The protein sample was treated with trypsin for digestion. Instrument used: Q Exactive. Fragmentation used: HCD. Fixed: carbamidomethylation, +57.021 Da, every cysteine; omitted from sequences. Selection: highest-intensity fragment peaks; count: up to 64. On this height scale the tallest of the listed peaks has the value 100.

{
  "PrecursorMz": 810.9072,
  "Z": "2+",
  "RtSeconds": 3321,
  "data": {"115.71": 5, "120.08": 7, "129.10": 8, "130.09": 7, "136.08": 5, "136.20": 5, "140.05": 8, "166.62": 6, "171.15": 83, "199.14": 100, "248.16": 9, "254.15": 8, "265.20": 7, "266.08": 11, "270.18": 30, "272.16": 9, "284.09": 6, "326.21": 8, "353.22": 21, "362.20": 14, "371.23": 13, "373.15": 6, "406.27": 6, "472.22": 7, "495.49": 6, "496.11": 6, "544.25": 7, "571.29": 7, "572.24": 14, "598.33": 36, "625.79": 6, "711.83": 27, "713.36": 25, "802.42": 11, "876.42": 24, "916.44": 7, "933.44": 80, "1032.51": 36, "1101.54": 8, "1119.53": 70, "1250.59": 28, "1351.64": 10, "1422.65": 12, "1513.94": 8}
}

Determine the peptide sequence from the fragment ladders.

The neutral mass of the precursor (m/z 810.9072, 2+) is 1619.800 Da.

y series, reading in from the C-terminus, initial value water plus a proton (19.018):
y2 248.16: +229.14 = possibly K + T (order not shown)
y3 362.20: +114.04 = N
y5 598.33: +236.13 = possibly H + V (order not shown)
y6 713.36: +115.03 = D
y7 876.42: +163.06 = Y
y8 933.44: +57.02 = G
y9 1032.51: +99.07 = V
y10 1119.53: +87.02 = S
y? 1351.64: +232.11 = an unassigned stretch
The gap from the last y ion to the whole peptide (MH+) is 269.17, which corresponds to possibly L/I + R (order not shown)

We read the b series from the N-terminus, starting from a proton (1.007):
b2 199.14: +198.13 = perhaps V + V
b3 270.18: +71.04 = A
b4 371.23: +101.05 = T

The complement of y 1119.53 lies 131.05 from b 371.23: M

Putting the steps together: [gap 198.13]ATMSVGYD[gap 236.13]N[gap 229.14]. This is not a full sequence.

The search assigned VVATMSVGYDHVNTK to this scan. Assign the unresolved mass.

198.13 Da is VV, whose residues add up to 198.137.
236.13 Da is HV, whose residues add up to 236.127.
229.14 Da is TK, whose residues add up to 229.143.
Total: 1619.798 Da calculated, 1619.800 Da from the precursor.

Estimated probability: 99%
Identified fragments: y1-H2O at 129.10 | y1-NH3 at 130.09 | imm Y at 136.08 | a2 at 171.15 | b2 at 199.14 | y2 at 248.16 | internal-VAT-H2O at 254.15 | b3 at 270.18 | internal-VAT at 272.16 | b4-H2O at 353.22 | y3 at 362.20 | b4 at 371.23 | b6-H2O at 571.29 | y5 at 598.33 | y11²⁺ at 625.79 | y13²⁺ at 711.83 | y6 at 713.36 | y7 at 876.42 | y8 at 933.44 | y9 at 1032.51 | y10-H2O at 1101.54 | y10 at 1119.53 | y11 at 1250.59 | y12 at 1351.64 | y13 at 1422.65